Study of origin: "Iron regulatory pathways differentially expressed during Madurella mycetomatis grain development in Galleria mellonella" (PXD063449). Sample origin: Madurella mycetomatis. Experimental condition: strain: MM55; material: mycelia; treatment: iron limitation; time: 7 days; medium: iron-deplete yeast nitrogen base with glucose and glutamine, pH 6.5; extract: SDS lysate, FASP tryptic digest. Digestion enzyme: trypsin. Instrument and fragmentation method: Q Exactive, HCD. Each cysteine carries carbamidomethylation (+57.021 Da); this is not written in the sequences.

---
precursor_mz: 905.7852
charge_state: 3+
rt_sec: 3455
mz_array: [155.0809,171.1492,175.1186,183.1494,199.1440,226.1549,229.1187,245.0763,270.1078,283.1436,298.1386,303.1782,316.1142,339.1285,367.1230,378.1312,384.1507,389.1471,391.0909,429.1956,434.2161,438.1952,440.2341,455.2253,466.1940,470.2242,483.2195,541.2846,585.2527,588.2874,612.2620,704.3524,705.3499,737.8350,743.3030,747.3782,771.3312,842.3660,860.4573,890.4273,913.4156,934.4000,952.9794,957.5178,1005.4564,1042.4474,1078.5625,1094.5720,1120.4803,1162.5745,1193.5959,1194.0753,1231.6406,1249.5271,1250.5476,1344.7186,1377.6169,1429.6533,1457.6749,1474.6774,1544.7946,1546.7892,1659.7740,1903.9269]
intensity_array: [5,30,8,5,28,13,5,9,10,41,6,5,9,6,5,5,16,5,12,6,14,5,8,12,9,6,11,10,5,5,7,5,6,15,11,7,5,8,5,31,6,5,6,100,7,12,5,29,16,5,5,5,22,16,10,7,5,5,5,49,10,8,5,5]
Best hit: VVMPGDNVEMVAEIHHPIALEAGMR
Estimated confidence: secure, 99%
Elemental formula: C117H191N33O35S3; Taxon: Madurella mycetomatis; Neutral mass: 2714.334 Da
Annotated peaks:
| m/z | ion |
|---|---|
| 175.12 | y1 |
| 434.22 | y4 |
| 747.38 | y7 |
| 860.46 | y8 |
| 957.52 | y9 |
| 1094.57 | y10 |
| 1231.64 | y11 |
| 1344.72 | y12 |
| 1544.79 | y14 |
| 1903.93 | y17 |
| 1193.60 | y22^2 |
| 199.14 | b2 |
| 171.15 | a2 |
| 270.11 | internal PGD |
| 384.15 | internal PGDN |
| 389.15 | internal EAGM |
| 483.22 | internal PGDNV |
| 612.26 | internal PGDNVE |
Apparently also in the isolation window: YFDDCLDEALPKEDDWYTHQR [z=3] - y2 303.18, y3 440.23, y4 541.28, y6 890.43, y7 1005.46, y8 1120.48, y9 1249.53, y10 1377.62